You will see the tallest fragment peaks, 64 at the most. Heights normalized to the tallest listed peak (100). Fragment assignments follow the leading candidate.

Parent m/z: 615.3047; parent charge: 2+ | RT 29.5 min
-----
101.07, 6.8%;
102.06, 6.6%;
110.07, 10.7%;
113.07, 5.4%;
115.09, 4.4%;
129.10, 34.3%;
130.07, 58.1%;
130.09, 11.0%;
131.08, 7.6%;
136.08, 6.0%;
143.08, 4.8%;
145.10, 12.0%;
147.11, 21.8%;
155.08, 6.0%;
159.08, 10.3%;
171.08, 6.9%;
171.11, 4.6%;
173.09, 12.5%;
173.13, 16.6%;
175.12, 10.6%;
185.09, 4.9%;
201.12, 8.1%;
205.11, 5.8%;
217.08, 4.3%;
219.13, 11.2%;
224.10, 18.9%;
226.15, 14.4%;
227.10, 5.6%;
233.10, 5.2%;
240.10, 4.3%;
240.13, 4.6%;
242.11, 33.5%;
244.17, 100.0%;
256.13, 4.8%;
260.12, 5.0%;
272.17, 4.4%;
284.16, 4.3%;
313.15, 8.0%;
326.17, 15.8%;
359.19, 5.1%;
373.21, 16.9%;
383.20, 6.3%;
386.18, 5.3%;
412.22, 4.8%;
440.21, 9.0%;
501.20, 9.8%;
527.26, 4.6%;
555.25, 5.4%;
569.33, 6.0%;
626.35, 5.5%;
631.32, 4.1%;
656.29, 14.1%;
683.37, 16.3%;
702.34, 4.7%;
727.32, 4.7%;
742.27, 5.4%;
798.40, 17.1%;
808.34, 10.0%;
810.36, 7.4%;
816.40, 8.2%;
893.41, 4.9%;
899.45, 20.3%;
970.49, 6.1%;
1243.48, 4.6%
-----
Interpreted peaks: 147.11 = y1, 244.17 = y2, 359.19 = y3, 569.33 = y5, 626.35 = y6, 683.37 = y7, 798.40 = y8, 899.45 = y9, 970.49 = y10, 159.08 = b2, 260.12 = b3, 129.10 = y1-H2O, 130.09 = y1-NH3, 226.15 = y2-H2O, 242.11 = b3-H2O, 313.15 = b4-H2O, 131.08 = a2, 326.17 = internal-PLD, 383.20 = internal-GPLD
Ranked matches:
* ASTATDGGPLDPK | almost certain
Modifications: none | Calculated mass: 1228.5935 Da | Precursor mass error: +1.1 ppm | Intensity explained: 47% | Bond coverage: 10 of 12 | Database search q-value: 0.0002 | Source protein: NADH dehydrogenase [ubiquinone] iron-sulfur protein 4, mitochondrial (ND-18, Q9VWI0) | Protein's organism: Drosophila melanogaster | Observed mass: 1228.595 Da | Specificity: one end was not made by the enzyme | Residues the ladder does not order: A1-S2, P9-L10

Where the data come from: Organism(s): Drosophila melanogaster. Enzyme used for proteolysis: trypsin. The instrument in this experiment was Q Exactive; ions were fragmented by HCD.